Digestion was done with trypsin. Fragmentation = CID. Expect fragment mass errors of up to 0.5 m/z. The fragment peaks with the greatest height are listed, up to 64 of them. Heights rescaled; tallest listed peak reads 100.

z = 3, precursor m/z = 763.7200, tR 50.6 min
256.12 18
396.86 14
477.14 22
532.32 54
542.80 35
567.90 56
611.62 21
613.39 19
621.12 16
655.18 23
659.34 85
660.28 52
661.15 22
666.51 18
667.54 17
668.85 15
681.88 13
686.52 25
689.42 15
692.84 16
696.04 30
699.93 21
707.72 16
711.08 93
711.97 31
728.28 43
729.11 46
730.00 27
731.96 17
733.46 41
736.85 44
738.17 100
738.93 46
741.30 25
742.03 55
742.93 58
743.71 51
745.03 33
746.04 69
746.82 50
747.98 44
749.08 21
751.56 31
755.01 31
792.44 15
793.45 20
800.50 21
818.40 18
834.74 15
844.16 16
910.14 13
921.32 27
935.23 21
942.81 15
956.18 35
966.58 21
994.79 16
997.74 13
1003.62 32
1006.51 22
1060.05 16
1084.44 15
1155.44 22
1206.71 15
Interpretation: [+57.0215]-ILLRNPGNQAAYEHFETMK (85%)
Precursor error: +0.4 ppm
Intensity explained: 21%
Fragment matches: 256.12 (a2); 396.86 (y6++); 532.32 (b9++); 542.80 (y8++); 567.90 (b10++); 655.18 (y5); 792.44 (y6); 818.40 (b14++); 921.32 (y7); 956.18 (b16++); 997.74 (b17-H2O++); 1003.62 (y17++); 1006.51 (b17++); 1060.05 (y18++); 1084.44 (y8); 1155.44 (y9)